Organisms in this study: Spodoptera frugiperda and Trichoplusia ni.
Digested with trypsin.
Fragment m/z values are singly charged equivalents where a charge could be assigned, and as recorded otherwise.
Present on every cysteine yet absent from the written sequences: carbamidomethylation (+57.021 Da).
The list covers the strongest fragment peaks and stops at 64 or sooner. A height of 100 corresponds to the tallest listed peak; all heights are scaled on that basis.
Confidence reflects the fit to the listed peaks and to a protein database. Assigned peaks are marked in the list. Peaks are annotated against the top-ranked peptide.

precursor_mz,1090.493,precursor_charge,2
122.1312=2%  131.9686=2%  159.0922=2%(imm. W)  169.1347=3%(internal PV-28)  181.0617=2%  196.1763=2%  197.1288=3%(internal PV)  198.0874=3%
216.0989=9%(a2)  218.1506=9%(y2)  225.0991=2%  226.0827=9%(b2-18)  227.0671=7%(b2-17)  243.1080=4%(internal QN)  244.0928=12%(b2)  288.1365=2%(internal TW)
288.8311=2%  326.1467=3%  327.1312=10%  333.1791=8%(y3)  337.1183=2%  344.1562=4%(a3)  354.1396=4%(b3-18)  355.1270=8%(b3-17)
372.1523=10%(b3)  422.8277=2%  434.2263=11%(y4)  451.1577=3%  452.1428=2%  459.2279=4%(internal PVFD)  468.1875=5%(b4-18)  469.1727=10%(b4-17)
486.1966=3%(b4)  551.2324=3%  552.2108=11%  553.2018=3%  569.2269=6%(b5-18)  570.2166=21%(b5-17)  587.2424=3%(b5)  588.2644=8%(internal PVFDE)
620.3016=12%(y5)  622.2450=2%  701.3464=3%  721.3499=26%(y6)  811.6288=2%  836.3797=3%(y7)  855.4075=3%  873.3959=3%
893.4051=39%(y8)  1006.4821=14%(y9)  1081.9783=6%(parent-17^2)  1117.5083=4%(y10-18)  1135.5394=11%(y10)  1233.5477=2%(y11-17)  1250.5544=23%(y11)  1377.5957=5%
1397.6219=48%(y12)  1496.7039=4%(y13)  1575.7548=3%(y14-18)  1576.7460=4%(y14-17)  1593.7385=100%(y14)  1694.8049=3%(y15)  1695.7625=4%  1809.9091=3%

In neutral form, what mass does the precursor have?
2178.971 Da, where the mass equals 2 times (m/z − 1.00728).

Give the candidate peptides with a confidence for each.
QDQNTPVFDELGDTWTDAK (confidence 99%)

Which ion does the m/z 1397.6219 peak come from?
The ion observed at m/z 1397.6219 is y12. It represents the last 12 residues (FDELGDTWTDAK), charge 1+.

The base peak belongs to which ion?
The ion y14 accounts for m/z 1593.7385: the last 14 residues (PVFDELGDTWTDAK), charge 1+.

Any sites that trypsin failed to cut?
None.